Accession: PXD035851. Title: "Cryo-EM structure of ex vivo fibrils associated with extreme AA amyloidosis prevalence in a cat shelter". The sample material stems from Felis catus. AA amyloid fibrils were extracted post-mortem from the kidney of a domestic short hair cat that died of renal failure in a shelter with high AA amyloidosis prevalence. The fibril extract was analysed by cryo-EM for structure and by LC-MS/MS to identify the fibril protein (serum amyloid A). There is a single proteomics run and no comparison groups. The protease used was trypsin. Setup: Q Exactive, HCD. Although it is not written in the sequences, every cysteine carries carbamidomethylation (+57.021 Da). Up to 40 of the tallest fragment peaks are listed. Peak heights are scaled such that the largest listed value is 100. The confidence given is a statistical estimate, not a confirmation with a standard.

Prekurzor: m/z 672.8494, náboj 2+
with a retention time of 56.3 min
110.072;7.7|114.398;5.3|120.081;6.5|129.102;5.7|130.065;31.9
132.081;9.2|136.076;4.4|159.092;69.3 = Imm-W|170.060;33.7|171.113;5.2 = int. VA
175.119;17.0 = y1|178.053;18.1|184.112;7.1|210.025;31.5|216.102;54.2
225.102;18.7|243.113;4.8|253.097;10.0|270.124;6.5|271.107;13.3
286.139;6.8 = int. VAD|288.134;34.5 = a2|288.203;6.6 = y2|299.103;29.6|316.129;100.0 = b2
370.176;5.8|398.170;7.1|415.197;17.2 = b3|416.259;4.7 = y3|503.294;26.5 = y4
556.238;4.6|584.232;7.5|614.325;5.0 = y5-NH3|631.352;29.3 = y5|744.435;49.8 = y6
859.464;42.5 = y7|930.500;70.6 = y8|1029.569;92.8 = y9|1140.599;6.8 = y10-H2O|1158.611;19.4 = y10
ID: WEVADLQSQLR
Confidence: firm
Calculated monoisotopic mass: 1343.6834 Da | Precursor error: +0.7 ppm | Share of listed intensity explained: 65% | Bonds covered: 10 of 10 | Source protein: Ubiquinol-cytochrome c reductase core protein 2 (UQCRC2, A0ABI7YQ76) | Precursor neutral mass: 1343.684 Da